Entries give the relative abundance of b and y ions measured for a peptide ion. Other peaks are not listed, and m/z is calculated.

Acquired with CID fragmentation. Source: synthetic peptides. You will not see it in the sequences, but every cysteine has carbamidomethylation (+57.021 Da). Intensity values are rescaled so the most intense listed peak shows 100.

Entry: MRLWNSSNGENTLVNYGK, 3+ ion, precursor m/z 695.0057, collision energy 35
204.134 3 y2
288.149 6 b2
367.198 16 y3
394.697 4 b6++
397.724 3 y7++
401.233 4 b3
438.213 3 b7++
454.745 7 y8++
481.241 59 y4
495.235 7 b8++
519.267 4 y9++
523.745 7 b9++
547.777 10 y10++
580.309 100 y5
587.312 16 b4
588.267 46 b10++
604.799 16 y11++
645.288 20 b11++
648.315 4 y12++
701.355 6 b5
748.852 6 y14++
752.354 30 b13++
788.387 10 b6
794.441 49 y7
841.892 4 y15++
858.910 7 b15++
875.419 10 b7
898.434 7 y16++
908.484 33 y8
940.441 29 b16++
968.952 1 b17++
989.462 7 b8
1037.526 3 y9
1046.484 3 b9
1094.548 9 y10
1175.526 9 b10
1208.591 4 y11

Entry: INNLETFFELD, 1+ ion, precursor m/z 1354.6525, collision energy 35
584.304 2 b5
670.308 3 y5
685.352 9 b6
771.356 12 y6
832.420 26 b7
900.399 7 y7
979.488 23 b8
1013.483 3 y8
1108.531 70 b9
1127.526 5 y9
1221.615 100 b10
1241.568 3 y10

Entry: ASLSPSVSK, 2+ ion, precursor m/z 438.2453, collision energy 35
147.113 1 y1
159.076 20 b2
234.145 7 y2
259.153 3 y5++
272.160 6 b3
359.193 74 b4
402.727 10 y8++
420.245 14 y4
517.298 75 y5
604.330 100 y6
642.346 3 b7
717.414 83 y7
729.378 2 b8
804.446 4 y8

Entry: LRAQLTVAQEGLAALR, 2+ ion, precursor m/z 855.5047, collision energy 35
270.192 11 b2
288.203 6 y2
341.230 11 b3
359.240 10 y3
427.266 5 b8++
429.246 6 y8++
430.277 11 y4
464.764 5 y9++
469.288 10 b4
491.296 3 b9++
514.298 5 y10++
543.361 8 y5
555.817 6 b10++
582.372 13 b5
584.328 13 b11++
600.383 100 y6
621.364 8 y12++
640.870 8 b12++
676.388 27 b13++
683.420 22 b6
685.394 6 y13++
711.907 13 b14++
720.912 11 y14++
729.425 22 y7
768.449 27 b15++
782.488 46 b7
798.963 35 y15++
928.521 65 y9
981.584 24 b9
1027.589 36 y10
1110.627 78 b10
1128.637 67 y11
1167.648 14 b11
1241.721 29 y12
1280.732 19 b12
1351.769 21 b13
1369.780 13 y13
1422.806 21 b14
1440.817 41 y14
1535.890 35 b15

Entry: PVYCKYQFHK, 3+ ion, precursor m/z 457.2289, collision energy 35
147.113 2 y1
197.128 13 b2
324.662 4 b5++
360.192 2 b3
361.685 4 y5++
406.194 2 b6++
431.240 2 y3
505.747 6 y7++
520.222 1 b4
559.299 2 y4
587.279 100 y8++
612.287 12 b9++
636.813 24 y9++
648.317 3 b5
722.362 3 y5
850.457 1 y6

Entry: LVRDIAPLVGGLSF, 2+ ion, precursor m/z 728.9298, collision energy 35
253.118 11 y2
366.202 1 y3
369.261 3 b3
383.235 1 b7++
423.224 1 y4
439.777 3 b8++
480.245 24 y5
484.288 5 b4
489.311 5 b9++
517.821 7 b10++
546.332 33 b11++
579.314 15 y6
597.372 32 b5
602.874 40 b12++
646.390 100 b13++
668.409 79 b6
672.388 45 y13++
692.398 19 y7
765.462 4 b7
789.451 60 y8
860.488 11 y9
878.546 19 b8
977.614 77 b9
1034.636 9 b10
1088.599 5 y11
1091.657 11 b11
1204.741 17 b12
1244.700 3 y12
1343.768 3 y13

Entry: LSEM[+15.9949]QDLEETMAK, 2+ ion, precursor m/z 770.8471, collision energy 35
218.150 4 y2
330.166 4 b3
349.190 22 y3
411.207 2 y7++
450.238 62 y4
477.201 12 b4
532.750 3 y9++
579.281 76 y5
605.260 20 b5
606.268 54 y10++
670.789 42 y11++
708.323 100 y6
714.305 64 y12++
720.287 29 b6
821.407 60 y7
833.371 18 b7
936.434 96 y8
962.414 19 b8
1064.493 64 y9
1091.456 17 b9
1192.504 9 b10
1211.528 44 y10
1323.544 13 b11
1340.571 8 y11
1394.581 12 b12
1427.603 4 y12